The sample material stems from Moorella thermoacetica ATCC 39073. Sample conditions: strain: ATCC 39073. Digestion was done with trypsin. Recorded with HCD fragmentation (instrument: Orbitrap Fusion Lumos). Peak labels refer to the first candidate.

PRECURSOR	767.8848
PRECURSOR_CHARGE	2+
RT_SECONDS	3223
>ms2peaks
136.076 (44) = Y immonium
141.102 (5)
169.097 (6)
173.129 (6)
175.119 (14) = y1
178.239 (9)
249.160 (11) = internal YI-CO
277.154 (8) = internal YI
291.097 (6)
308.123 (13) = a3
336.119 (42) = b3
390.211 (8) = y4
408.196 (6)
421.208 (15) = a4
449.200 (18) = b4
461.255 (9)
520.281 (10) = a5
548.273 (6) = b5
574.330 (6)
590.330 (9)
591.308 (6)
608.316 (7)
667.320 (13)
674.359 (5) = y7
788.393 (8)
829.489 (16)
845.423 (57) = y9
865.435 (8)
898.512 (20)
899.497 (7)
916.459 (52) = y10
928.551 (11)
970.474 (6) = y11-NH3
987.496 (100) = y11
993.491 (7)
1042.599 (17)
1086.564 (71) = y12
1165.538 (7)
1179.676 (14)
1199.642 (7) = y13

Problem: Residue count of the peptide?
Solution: 16 amino acid residues.

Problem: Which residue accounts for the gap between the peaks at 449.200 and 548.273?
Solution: The step is 99.073; valine (V) has residue mass 99.068 and matches it.

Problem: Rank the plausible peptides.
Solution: DGYIVAAGNNVAGSAR [99%]

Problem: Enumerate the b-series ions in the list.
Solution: b3, b4 and b5.